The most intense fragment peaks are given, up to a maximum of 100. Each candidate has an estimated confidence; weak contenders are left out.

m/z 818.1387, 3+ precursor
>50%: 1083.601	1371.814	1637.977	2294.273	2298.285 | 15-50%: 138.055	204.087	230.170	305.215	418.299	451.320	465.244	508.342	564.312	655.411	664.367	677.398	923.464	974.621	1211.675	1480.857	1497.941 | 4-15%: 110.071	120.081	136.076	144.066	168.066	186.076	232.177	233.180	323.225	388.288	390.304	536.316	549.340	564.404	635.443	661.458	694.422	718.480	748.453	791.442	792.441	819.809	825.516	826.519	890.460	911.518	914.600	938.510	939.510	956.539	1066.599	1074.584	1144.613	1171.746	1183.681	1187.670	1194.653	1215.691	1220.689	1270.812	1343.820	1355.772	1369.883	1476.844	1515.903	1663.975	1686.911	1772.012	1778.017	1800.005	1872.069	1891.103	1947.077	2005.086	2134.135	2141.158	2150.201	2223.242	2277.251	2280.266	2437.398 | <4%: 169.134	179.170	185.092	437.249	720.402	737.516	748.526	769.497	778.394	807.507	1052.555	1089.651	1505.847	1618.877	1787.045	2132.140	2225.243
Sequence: [TMTpro]-C[Carbamidomethyl]VLNFK[TMTpro]PC[Carbamidomethyl]GLFGK[TMTpro]
Probability: 90%
Chemical formula: C94[13C]21H185N21[15N]6O26S2
Calculated monoisotopic mass: 2451.3952 Da
Precursor mass error: -0.4 ppm
Intensity explained: 15%
Bonds covered: 9 of 12
Observed mass: 2451.394 Da
Order not shown by the fragments: K6-C8, G9-L10
Peak annotations: 451.320 = y(1)+ | 305.215 = intact tag | 655.411 = y(3)+ | 677.398 = b(3)+ | 508.342 = y(2)+ | 465.244 = b(1)+ | 564.312 = b(2)+ | 1872.069 = y(11)-NH3+ | 791.442 = b(4)+ | 536.316 = a(2)+ | 120.081 = imm(F) | 825.516 = y(5)+ | 938.510 = b(5)+ | 437.249 = a(1)+

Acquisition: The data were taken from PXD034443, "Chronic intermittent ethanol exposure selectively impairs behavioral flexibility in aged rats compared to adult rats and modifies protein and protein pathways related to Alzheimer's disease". The biological material was derived from Rattus norvegicus. Sample details: material: hippocampus; time: aged (70 weeks old at start); tmt mix: ethanol gavage and water gavage rats; fraction: 6. Proteolytic enzyme: trypsin. Tandem mass spectra were obtained on Q Exactive HF.